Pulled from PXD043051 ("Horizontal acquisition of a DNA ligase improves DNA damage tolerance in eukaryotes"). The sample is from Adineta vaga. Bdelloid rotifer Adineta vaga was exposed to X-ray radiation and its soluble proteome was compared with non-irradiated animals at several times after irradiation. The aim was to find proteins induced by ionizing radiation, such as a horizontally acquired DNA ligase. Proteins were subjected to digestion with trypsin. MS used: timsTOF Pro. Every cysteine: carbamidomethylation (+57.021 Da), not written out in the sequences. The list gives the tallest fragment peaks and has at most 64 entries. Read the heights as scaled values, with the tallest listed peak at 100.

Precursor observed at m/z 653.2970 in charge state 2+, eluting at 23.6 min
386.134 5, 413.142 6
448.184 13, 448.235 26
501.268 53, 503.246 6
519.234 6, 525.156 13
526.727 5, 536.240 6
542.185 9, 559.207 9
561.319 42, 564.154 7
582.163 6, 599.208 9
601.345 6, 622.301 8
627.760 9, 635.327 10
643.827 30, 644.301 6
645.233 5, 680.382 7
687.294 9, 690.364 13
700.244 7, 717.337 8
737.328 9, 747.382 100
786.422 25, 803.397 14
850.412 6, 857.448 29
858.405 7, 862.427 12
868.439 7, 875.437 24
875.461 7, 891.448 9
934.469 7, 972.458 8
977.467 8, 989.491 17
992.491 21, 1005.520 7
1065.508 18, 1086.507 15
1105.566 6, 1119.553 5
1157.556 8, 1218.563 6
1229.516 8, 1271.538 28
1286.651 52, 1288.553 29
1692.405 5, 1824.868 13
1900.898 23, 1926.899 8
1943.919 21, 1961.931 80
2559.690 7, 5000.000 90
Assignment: SDNNQGEICIR
Match confidence: secure
Formula: C50H84N18O21S
Bonds covered: 7 of 10
From protein: long-chain-fatty-acid--CoA ligase (OKA104_LOCUS20173, A0A819DGU9)
What each peak is:
413.142: b4-H2O
448.235: y3
542.185: b5-NH3
559.207: b5
561.319: y4
599.208: b6-NH3
644.301: precursor-H2O^2+
690.364: y5
747.382: y6
858.405: y7-NH3
875.437: y7
972.458: y8-NH3
989.491: y8
1086.507: y9-NH3
1218.563: y10